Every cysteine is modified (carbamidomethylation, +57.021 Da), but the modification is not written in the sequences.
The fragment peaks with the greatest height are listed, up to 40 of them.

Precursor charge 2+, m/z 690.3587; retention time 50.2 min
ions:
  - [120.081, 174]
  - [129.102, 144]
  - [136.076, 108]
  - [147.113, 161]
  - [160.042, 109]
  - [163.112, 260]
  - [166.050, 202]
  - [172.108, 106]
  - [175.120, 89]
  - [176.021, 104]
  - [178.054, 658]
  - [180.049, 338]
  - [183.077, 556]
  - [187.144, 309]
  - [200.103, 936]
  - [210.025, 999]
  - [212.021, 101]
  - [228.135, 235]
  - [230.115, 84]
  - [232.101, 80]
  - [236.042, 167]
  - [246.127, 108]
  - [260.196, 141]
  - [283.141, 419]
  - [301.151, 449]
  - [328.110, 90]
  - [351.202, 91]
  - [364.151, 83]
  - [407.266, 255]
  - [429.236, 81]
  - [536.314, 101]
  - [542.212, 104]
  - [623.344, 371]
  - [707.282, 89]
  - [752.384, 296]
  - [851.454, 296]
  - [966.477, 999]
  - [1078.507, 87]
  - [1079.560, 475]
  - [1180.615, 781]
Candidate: AQTIDVESEFLK
ID confidence: secure, 99%
Modified residues: none | Formula: C61H98N14O22 | Calculated monoisotopic mass: 1378.6980 Da | Backbone bonds with an ion: 10 of 11
Fragment ions: 120.081 = immonium F, 129.102 = y1-H2O, 147.113 = y1, 172.108 = a2, 183.077 = b2-NH3, 200.103 = b2, 230.115 = int. QT, 260.196 = y2, 283.141 = b3-H2O, 301.151 = b3, 364.151 = int. SEF, 407.266 = y3, 429.236 = int. TIDV, 536.314 = y4, 623.344 = y5, 752.384 = y6, 851.454 = y7, 966.477 = y8, 1079.560 = y9, 1180.615 = y10

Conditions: Peptides were generated by digestion with trypsin. Which instrument and fragmentation? Q Exactive and HCD.